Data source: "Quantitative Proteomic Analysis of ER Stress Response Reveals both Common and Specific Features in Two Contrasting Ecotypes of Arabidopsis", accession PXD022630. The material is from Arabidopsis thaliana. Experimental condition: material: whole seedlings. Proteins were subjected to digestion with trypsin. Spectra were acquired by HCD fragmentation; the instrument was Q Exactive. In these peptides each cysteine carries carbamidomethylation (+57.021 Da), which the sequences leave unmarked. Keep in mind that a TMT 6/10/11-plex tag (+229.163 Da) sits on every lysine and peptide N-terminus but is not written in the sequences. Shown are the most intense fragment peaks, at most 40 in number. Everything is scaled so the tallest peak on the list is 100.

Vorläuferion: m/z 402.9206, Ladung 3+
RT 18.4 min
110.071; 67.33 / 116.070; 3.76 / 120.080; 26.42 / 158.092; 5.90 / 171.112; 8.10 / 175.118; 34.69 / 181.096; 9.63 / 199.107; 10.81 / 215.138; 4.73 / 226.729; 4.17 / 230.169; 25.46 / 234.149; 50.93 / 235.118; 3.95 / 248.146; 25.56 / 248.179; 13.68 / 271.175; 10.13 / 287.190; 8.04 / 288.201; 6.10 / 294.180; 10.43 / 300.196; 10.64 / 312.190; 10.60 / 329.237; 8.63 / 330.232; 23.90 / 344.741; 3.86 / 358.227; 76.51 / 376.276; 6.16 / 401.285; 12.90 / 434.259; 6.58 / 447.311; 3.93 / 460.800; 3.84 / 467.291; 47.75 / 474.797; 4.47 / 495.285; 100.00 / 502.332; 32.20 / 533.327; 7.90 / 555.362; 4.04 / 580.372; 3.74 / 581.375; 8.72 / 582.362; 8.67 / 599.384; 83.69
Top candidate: GAHIPTLLR (0.99)
Modified residues: only the fixed ones | Theoretical neutral mass: 1205.7447 Da | Backbone bonds with an ion: 8 of 8 | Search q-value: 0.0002 | Observed mass: 1205.740 Da
Peak labels: 495.285 = b3, 599.384 = y5, 358.227 = b2, 110.071 = imm H, 467.291 = a3, 175.118 = y1, 502.332 = y4, 248.146 = b3++, 230.169 = cleaved tag, 330.232 = a2, 401.285 = y3, 199.107 = int PT, 300.196 = y5++, 312.190 = int IPT, 294.180 = int IPT-H2O, 271.175 = y2-NH3, 181.096 = int PT-H2O, 581.375 = y5-H2O, 582.362 = y5-NH3, 171.112 = int PT-CO, 287.190 = b1, 288.201 = y2, 158.092 = y1-NH3, 215.138 = int TL